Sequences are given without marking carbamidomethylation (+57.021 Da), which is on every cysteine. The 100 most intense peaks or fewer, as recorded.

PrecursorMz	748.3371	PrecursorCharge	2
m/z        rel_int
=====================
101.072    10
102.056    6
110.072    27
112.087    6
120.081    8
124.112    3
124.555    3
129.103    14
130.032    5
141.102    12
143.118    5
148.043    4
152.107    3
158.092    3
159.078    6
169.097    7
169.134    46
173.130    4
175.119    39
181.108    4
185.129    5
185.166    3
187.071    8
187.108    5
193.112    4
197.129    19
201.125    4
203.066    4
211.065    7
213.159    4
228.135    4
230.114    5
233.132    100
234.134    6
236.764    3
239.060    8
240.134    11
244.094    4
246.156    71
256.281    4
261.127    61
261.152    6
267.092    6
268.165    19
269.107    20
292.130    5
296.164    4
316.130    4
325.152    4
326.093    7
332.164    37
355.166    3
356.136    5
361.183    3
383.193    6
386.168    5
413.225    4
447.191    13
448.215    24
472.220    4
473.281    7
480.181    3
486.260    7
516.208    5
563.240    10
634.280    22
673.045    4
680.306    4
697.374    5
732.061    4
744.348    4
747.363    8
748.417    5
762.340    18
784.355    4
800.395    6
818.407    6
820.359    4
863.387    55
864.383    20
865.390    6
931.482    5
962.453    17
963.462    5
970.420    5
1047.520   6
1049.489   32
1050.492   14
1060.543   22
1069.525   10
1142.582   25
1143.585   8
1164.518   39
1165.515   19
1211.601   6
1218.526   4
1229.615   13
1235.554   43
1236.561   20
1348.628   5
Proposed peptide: M[Oxidation]LADSVTQADSDAR 99%
Cleavages seen: 13 of 13; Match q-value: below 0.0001; Protein's organism: Bordetella bronchiseptica
Fragment matches:
  175.119 y1
  246.156 y2
  361.183 y3
  448.215 y4
  563.240 y5
  634.280 y6
  762.340 y7
  863.387 y8
  962.453 y9
  1049.489 y10
  1164.518 y11
  1235.554 y12
  1348.628 y13
  261.127 b2
  332.164 b3
  447.191 b4
  158.092 y1-NH3
  1218.526 y12-NH3
  197.129 b2-CH4SO
  268.165 b3-CH4SO
  383.193 b4-CH4SO
  516.208 b5-H2O
  233.132 a2
  159.078 int AD-CO
  169.097 int SV-H2O
  173.130 int VT-CO
  185.129 int LA
  187.071 int AD
  187.108 int SV
  201.125 int VT
  203.066 int DS
  230.114 int TQ
  101.072 imm. Q
  112.087 imm. R-NH3
  234.134 a2 iso1
  864.383 y8 iso1
  865.390 y8 iso2
  963.462 y9 iso1
  1050.492 y10 iso1
  1165.515 y11 iso1
  1236.561 y12 iso1

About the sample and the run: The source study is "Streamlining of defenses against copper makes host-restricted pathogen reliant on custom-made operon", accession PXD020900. Sample source (organism): Bordetella bronchiseptica. Protease used: trypsin. The spectra were recorded on Q Exactive.